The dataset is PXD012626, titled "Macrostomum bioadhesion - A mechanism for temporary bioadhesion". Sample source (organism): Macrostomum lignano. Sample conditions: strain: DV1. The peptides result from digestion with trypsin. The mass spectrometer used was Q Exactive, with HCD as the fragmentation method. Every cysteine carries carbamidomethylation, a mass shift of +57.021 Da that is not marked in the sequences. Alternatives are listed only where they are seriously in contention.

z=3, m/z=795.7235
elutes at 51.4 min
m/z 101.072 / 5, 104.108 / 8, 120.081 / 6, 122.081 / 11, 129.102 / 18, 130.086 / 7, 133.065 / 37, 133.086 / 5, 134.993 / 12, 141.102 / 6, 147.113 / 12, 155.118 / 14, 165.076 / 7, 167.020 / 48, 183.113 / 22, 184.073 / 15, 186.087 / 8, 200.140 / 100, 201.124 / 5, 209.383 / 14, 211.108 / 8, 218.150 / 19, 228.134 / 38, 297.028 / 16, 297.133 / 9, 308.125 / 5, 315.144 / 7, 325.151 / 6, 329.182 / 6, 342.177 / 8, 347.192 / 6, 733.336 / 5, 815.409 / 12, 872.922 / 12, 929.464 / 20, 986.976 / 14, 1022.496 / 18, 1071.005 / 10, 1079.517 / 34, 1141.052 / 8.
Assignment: NLNADLDQLREQLEEEQEAK
Assignment confidence: 0.50
Competing matches: NLNADLDQIREQLEEEQEAK, 0.50
Neutral mass: 2384.149 Da
Explained peaks for the first candidate:
m/z 101.072 / 5 (imm. Q), 104.108 / 8 (unknown), 120.081 / 6 (unknown), 122.081 / 11 (unknown), 129.102 / 18 (y1-18), 130.086 / 7 (y1-17), 133.065 / 37 (unknown), 133.086 / 5 (unknown), 134.993 / 12 (unknown), 141.102 / 6 (unknown), 147.113 / 12 (y1), 155.118 / 14 (unknown), 165.076 / 7 (unknown), 167.020 / 48 (unknown), 183.113 / 22 (unknown), 184.073 / 15 (unknown), 186.087 / 8 (internal NA), 200.140 / 100 (a2), 201.124 / 5 (y2-17), 209.383 / 14 (unknown), 211.108 / 8 (b2-17), 218.150 / 19 (y2), 228.134 / 38 (b2), 297.028 / 16 (unknown), 297.133 / 9 (unknown), 308.125 / 5 (unknown), 315.144 / 7 (unknown), 325.151 / 6 (b3-17), 329.182 / 6 (y3-18), 342.177 / 8 (b3), 347.192 / 6 (y3), 733.336 / 5 (y6), 815.409 / 12 (y13^2+), 872.922 / 12 (y14^2+), 929.464 / 20 (y15^2+), 986.976 / 14 (y16^2+), 1022.496 / 18 (y17^2+), 1071.005 / 10 (y18-17^2+), 1079.517 / 34 (y18^2+), 1141.052 / 8 (unknown).